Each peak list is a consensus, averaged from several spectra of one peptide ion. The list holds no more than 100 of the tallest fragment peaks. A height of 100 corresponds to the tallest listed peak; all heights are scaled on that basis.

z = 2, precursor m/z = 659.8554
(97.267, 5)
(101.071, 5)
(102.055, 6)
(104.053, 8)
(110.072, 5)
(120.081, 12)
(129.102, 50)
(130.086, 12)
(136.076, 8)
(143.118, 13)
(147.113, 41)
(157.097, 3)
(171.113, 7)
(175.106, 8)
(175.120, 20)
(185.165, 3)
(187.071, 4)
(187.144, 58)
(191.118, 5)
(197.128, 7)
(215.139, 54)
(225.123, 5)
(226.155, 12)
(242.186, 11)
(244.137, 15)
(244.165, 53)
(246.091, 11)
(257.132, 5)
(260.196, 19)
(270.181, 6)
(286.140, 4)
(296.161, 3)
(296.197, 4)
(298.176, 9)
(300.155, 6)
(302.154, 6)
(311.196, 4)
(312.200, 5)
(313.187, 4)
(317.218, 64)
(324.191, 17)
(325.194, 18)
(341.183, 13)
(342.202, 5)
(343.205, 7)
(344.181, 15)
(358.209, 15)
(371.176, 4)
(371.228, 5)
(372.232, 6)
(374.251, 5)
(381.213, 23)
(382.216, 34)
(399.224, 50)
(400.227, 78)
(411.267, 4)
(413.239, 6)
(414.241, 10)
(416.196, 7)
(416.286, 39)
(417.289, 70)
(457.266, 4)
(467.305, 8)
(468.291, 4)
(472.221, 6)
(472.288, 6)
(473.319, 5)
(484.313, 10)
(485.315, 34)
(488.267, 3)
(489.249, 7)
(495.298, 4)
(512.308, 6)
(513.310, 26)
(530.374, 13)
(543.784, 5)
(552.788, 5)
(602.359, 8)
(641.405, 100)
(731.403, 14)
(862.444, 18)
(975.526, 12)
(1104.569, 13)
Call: TLELMEEVAKR - 0.99
Calculated monoisotopic mass: 1317.6962 Da; Intensity explained: 20%; From protein: Isoleucine--tRNA ligase (ileS, P00956); Location: 489-499; Species: Escherichia coli; Stretches of unproven order: T1-L2, A9-K10
Peak labels: [(187.144, "a2"), (215.139, "b2"), (175.120, "y1"), (862.444, "y7"), (344.181, "b3"), (731.403, "y6"), (1104.569, "y9"), (975.526, "y8"), (104.053, "immonium M"), (602.359, "y5"), (197.128, "b2-H2O"), (102.055, "immonium E"), (473.319, "y4"), (552.788, "y9++"), (543.784, "y9-H2O++"), (374.251, "y3"), (457.266, "b4"), (488.267, "y8++")]

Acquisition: The sample is from Escherichia coli. Fragmentation technique: HCD.